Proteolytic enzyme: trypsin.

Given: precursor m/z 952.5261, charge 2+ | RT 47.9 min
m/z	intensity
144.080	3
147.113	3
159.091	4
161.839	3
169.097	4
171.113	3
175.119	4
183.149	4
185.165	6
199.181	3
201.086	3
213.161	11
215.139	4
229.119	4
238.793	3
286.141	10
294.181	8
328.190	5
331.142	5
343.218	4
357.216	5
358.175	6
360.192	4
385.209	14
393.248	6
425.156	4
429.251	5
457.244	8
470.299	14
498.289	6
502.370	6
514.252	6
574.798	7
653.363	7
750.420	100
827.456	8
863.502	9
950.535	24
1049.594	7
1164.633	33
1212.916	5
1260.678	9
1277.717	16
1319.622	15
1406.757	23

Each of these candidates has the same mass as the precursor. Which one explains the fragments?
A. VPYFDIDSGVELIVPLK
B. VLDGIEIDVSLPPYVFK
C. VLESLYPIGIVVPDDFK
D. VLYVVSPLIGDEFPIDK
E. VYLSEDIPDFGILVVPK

VLDGIEIDVSLPPYVFK, choice B. b and y ions that find a matching peak: 2 for A, 15 for B, 3 for C, 2 for D and 1 for E.

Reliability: near certain, 99%
Ion assignments: y1 at 147.113 | GI internal at 171.113 | a2 at 185.165 | b2 at 213.161 | LD internal at 229.119 | LDG internal at 286.141 | y2 at 294.181 | b3 at 328.190 | a4 at 357.216 | PPY internal at 358.175 | PYV internal at 360.192 | b4 at 385.209 | y3 at 393.248 | PPYV internal at 457.244 | a5 at 470.299 | b5 at 498.289 | y5 at 653.363 | y6 at 750.420 | y7 at 863.502 | y8 at 950.535 | y9 at 1049.594 | y10 at 1164.633 | y11-NH3 at 1260.678 | y11 at 1277.717 | y12 at 1406.757